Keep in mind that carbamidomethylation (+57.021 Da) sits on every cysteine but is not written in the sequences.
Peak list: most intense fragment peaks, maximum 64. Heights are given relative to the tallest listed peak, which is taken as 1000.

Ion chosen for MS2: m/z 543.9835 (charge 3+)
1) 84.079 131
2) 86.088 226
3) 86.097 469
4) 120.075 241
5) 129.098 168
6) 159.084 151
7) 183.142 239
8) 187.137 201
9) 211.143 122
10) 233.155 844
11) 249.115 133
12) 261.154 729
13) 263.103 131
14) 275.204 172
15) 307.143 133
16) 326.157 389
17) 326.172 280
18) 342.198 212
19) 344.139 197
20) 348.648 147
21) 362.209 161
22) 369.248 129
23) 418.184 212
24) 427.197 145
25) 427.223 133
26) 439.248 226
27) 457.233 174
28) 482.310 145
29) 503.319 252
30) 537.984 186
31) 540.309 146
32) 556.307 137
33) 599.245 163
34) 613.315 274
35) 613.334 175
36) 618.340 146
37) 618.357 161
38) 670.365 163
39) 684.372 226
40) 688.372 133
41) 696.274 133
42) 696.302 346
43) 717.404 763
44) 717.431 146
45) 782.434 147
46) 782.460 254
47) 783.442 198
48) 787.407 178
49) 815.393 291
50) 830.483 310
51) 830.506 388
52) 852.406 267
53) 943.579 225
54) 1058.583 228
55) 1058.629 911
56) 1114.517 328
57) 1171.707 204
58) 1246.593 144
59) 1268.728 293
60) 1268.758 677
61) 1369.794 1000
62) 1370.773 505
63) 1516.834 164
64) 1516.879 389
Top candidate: IFTPIDIIVDEVKK (very high, 99%)
Modifications: none
Theoretical neutral mass: 1628.9389 Da
Error: -6.3 ppm
Explained intensity: 38%
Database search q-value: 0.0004
Residues the ladder does not order: E11-V12
Peak identities:
1) 84.079 131 (unknown)
2) 86.088 226 (unknown)
3) 86.097 469 (Imm-L/I)
4) 120.075 241 (unknown)
5) 129.098 168 (unknown)
6) 159.084 151 (unknown)
7) 183.142 239 (unknown)
8) 187.137 201 (unknown)
9) 211.143 122 (unknown)
10) 233.155 844 (unknown)
11) 249.115 133 (unknown)
12) 261.154 729 (unknown)
13) 263.103 131 (unknown)
14) 275.204 172 (y2)
15) 307.143 133 (unknown)
16) 326.157 389 (unknown)
17) 326.172 280 (int PID)
18) 342.198 212 (unknown)
19) 344.139 197 (unknown)
20) 348.648 147 (unknown)
21) 362.209 161 (b3)
22) 369.248 129 (unknown)
23) 418.184 212 (unknown)
24) 427.197 145 (unknown)
25) 427.223 133 (unknown)
26) 439.248 226 (unknown)
27) 457.233 174 (int IVDE)
28) 482.310 145 (unknown)
29) 503.319 252 (y4)
30) 537.984 186 (parent-H2O+++)
31) 540.309 146 (unknown)
32) 556.307 137 (unknown)
33) 599.245 163 (unknown)
34) 613.315 274 (unknown)
35) 613.334 175 (unknown)
36) 618.340 146 (y5)
37) 618.357 161 (unknown)
38) 670.365 163 (unknown)
39) 684.372 226 (unknown)
40) 688.372 133 (unknown)
41) 696.274 133 (unknown)
42) 696.302 346 (unknown)
43) 717.404 763 (y6)
44) 717.431 146 (unknown)
45) 782.434 147 (b7-H2O)
46) 782.460 254 (unknown)
47) 783.442 198 (unknown)
48) 787.407 178 (unknown)
49) 815.393 291 (unknown)
50) 830.483 310 (unknown)
51) 830.506 388 (y7)
52) 852.406 267 (unknown)
53) 943.579 225 (y8)
54) 1058.583 228 (unknown)
55) 1058.629 911 (y9)
56) 1114.517 328 (unknown)
57) 1171.707 204 (y10)
58) 1246.593 144 (unknown)
59) 1268.728 293 (unknown)
60) 1268.758 677 (y11)
61) 1369.794 1000 (y12)
62) 1370.773 505 (unknown)
63) 1516.834 164 (unknown)
64) 1516.879 389 (y13)

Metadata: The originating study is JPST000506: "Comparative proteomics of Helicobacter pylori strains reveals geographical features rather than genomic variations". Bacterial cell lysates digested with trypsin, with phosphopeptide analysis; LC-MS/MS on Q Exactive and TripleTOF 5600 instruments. The sample was digested using trypsin.